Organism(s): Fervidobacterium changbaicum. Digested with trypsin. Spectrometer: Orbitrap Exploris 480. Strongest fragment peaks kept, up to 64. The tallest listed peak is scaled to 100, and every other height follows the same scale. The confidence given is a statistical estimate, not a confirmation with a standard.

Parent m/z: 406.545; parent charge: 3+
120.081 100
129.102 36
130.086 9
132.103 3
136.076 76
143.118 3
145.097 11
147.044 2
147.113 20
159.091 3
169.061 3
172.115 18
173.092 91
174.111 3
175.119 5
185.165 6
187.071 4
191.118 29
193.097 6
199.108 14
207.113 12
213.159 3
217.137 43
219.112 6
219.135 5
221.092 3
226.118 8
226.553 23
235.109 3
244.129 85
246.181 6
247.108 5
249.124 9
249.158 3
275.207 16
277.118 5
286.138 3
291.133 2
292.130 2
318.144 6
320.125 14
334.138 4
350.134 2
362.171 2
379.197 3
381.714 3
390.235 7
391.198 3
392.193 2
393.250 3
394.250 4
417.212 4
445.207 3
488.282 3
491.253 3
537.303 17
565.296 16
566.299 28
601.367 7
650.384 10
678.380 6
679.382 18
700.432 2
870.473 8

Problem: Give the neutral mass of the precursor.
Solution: Using (m/z − 1.00728) × 3, the mass is 1216.613 Da.

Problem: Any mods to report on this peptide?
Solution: No.

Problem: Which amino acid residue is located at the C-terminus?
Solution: Lysine, written K.

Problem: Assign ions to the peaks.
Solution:
m/z 147.11: y1 +K
m/z 275.21: y2 +K
m/z 390.24: y3 +D
m/z 537.30: y4 +F
m/z 650.38: y5 +I
m/z 870.47: y7 +GY
m/z 219.11: b2 +AF
m/z 129.10: y1-18
m/z 130.09: y1-17
m/z 491.25: y8-18^2
m/z 191.12: a2
m/z 334.14: internal-FEG
m/z 350.13: internal-EGY
m/z 391.20: internal-FDK
m/z 120.08: immonium F
m/z 136.08: immonium Y

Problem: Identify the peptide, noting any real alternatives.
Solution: AFEGYIFDKK
Certainty: almost certain, 99%
Also possible: nothing close

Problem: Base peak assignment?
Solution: The ion observed at m/z 120.081 is immonium F. It represents the immonium ion of phenylalanine.

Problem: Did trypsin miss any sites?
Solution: missed=1; after K9.

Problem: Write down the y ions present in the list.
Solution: y1, y2, y3, y4, y5 and y7.

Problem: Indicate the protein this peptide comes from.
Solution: PII-like signaling protein (CBS1_09415, A0ABX5QUV7), residues 48 to 57.